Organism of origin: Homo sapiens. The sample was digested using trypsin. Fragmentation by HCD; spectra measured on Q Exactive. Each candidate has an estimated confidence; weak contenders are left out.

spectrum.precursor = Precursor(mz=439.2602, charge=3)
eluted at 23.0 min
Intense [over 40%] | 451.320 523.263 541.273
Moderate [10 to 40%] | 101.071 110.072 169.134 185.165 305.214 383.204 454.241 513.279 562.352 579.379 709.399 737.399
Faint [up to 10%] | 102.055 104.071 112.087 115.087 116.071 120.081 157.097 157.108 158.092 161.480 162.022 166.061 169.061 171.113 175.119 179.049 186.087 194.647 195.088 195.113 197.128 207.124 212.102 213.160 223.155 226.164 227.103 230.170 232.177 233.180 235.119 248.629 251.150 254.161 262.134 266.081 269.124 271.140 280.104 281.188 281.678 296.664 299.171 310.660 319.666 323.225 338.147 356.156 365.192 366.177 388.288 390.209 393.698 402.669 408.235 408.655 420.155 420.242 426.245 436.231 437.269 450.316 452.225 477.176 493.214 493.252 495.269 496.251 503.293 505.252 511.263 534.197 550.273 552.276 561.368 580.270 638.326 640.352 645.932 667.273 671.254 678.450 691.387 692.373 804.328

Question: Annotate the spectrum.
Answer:
541.273 → b5
523.263 → b5-H2O
451.320 → y1
709.399 → a7
579.379 → y2
513.279 → a5
562.352 → y2-NH3
305.214 → cleaved tag
101.071 → Q immonium
383.204 → b3
454.241 → b4
737.399 → b7
169.134 → internal PV-CO
254.161 → b2
281.678 → y2-NH3++
426.245 → a4
561.368 → y2-H2O
112.087 → R-NH3 immonium
226.164 → y1++
271.140 → b5++
227.103 → internal PE
262.134 → b5-H2O++
365.192 → b3-H2O
638.326 → b6
319.666 → b6++
310.660 → b6-H2O++
102.055 → E immonium
436.231 → b4-H2O
678.450 → y3
197.128 → internal PV
366.177 → b3-NH3

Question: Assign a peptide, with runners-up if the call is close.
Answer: RPEASPVQK(tmtpro) (99%)

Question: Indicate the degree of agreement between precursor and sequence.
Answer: Theory gives m/z 439.2600; the error is then +0.6 ppm.

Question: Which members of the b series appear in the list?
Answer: b2, b3, b4, b5, b6 and b7.

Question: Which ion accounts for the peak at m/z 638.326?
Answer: mz=638.326; ion=b6; description=the first 6 residues (RPEASP), charge 1+